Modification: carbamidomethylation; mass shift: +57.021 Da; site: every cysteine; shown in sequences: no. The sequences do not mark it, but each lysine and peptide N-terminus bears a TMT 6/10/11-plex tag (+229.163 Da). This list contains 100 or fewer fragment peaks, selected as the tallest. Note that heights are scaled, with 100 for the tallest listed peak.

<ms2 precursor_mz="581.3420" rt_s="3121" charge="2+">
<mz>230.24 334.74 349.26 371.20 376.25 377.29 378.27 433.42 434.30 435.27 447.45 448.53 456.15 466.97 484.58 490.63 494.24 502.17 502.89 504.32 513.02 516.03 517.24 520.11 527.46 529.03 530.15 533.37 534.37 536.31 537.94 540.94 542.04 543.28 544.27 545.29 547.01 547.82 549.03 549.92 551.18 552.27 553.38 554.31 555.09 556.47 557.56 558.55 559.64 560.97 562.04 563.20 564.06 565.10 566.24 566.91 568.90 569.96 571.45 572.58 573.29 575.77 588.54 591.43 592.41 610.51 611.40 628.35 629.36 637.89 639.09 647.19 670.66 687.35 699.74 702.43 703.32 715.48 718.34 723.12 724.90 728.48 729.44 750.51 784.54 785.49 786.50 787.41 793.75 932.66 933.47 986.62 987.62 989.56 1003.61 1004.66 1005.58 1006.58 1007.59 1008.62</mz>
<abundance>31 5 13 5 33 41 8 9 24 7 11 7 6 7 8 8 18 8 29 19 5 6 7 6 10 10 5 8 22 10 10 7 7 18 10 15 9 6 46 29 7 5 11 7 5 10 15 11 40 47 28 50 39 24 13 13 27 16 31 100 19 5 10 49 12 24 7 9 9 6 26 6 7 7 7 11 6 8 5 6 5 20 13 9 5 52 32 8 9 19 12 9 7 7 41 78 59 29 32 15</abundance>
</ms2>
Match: FGHGSAK
Probability correct: 99%
Calculated monoisotopic mass: 1160.6708 Da; Precursor mass error: -1.2 ppm; Intensity explained: 27%; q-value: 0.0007; Protein's organism: Homo sapiens; Precursor neutral mass: 1160.669 Da; Order not fixed by the main ion series: none
Marked peaks: 349.26 (a_1), 376.25 (y_1), 377.29 (b_1), 378.27 (b_1 13C), 434.30 (b_2), 435.27 (b_2 13C), 447.45 (y_2), 534.37 (y_3), 543.28 (a_3), 553.38 (b_3-H2O), 571.45 (b_3), 572.58 (precursor-H2O++), 591.43 (y_4), 592.41 (y_4 13C), 628.35 (b_4), 715.48 (b_5), 728.48 (y_5), 785.49 (y_6)

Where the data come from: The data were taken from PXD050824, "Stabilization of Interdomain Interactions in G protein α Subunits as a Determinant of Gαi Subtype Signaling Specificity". The sample material stems from Homo sapiens. Protease: trypsin. Instrument and fragmentation method: Orbitrap Fusion, CID. Fragments were measured at unit resolution, so match them within 0.5 m/z.